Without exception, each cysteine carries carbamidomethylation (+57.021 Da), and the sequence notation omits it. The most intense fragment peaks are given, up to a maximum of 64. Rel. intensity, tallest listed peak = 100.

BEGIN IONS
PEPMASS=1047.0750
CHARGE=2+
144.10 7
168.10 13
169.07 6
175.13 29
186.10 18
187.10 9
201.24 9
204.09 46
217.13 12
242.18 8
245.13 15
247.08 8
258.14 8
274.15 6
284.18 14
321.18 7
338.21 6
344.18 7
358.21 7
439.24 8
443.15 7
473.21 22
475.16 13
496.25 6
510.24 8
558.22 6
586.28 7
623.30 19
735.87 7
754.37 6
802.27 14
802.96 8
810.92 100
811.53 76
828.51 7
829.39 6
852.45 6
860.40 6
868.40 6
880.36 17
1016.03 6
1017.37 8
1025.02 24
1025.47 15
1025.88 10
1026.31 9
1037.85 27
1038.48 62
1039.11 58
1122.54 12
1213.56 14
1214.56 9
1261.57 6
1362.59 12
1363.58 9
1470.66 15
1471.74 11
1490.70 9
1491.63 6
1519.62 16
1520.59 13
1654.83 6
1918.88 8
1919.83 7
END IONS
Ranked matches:
  MLLDIKTRLEQEIATYR (confidence 0.99)
Chemical formula: C92H157N25O28S; Calculated monoisotopic mass: 2092.1351 Da; Precursor mass error: +0.2 ppm; Share of listed intensity explained: 46%; Backbone bonds with an ion: 11 of 16; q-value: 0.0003; Measured neutral mass: 2092.135 Da; Residues the ladder does not order: M1-L2, K6-R8, L9-E10, Q11-E12
Fragment ions: y13^2 at 810.92 | y1 at 175.13 | prec-H2O^2 at 1037.85 | b4 at 473.21 | y5 at 623.30 | y7 at 880.36 | b12 at 1470.66 | b2 at 245.13 | b10 at 1213.56 | y9 at 1122.54 | a2 at 217.13 | y11-NH3 at 1362.59 | b12+i at 1471.74 | y12-NH3 at 1490.70 | b10+i at 1214.56 | y11-NH3+i at 1363.58 | y4 at 510.24 | y3 at 439.24 | b16 at 1918.88 | b3 at 358.21 | b12^2 at 735.87 | y2-NH3 at 321.18 | b16+i at 1919.83 | b5 at 586.28 | b14 at 1654.83 | y8-H2O^2 at 496.25 | y12^2 at 754.37 | y2 at 338.21 | a5 at 558.22 | y10-NH3 at 1261.57 | y12-NH3+i at 1491.63 | y14^2 at 868.40

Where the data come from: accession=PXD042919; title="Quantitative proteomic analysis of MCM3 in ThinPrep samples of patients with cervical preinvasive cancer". The sample material stems from Homo sapiens. Protease: trypsin. Fragments were measured at unit resolution, so match them within 0.5 m/z.